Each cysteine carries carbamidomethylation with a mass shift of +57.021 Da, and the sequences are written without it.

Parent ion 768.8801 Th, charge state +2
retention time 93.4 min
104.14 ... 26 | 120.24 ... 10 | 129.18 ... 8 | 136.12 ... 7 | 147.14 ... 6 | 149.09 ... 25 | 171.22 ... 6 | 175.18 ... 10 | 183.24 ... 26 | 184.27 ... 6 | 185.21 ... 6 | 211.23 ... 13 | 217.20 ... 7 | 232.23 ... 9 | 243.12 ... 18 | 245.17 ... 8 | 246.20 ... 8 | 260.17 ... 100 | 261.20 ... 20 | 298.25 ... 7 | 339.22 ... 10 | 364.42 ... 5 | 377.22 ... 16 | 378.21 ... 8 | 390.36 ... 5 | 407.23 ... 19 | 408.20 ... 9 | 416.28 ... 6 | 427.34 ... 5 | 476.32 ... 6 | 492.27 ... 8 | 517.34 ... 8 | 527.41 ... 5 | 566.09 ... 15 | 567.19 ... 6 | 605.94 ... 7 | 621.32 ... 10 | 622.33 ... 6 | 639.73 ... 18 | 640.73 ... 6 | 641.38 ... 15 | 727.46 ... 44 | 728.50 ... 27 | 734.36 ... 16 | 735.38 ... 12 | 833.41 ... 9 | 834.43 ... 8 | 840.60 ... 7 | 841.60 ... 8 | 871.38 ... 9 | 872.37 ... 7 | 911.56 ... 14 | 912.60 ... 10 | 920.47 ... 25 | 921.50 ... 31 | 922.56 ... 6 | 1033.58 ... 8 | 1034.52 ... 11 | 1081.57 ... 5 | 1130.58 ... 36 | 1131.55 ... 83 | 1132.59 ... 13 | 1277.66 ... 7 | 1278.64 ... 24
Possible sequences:
1. MQFPISVIEDMAR (prob. 99%)
PTMs: none | Chemical formula: C67H109N17O20S2 | Mass error: -1.3 ppm | Matched intensity: 36% | Protein: Uncharacterized protein (SPN3US_0201, G5DEU4) | Species: Salmonella phage | Stretches of unproven order: M1-Q2
Annotated peaks: [(120.24, "imm(F)"), (175.18, "y1"), (232.23, "a2"), (243.12, "b2-NH3"), (246.20, "y2"), (260.17, "b2"), (377.22, "y3"), (407.23, "b3"), (476.32, "a4"), (492.27, "y4"), (517.34, "y9++"), (566.09, "y10++"), (621.32, "y5"), (734.36, "y6"), (833.41, "y7"), (920.47, "y8"), (1033.58, "y9"), (1130.58, "y10"), (1277.66, "y11")]

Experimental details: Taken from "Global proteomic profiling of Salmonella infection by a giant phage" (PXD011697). This one is from Salmonella phage SPN3US. Proteins were cut into peptides with trypsin. Data acquired on Orbitrap Fusion Lumos. Expect fragment mass errors of up to 0.5 m/z.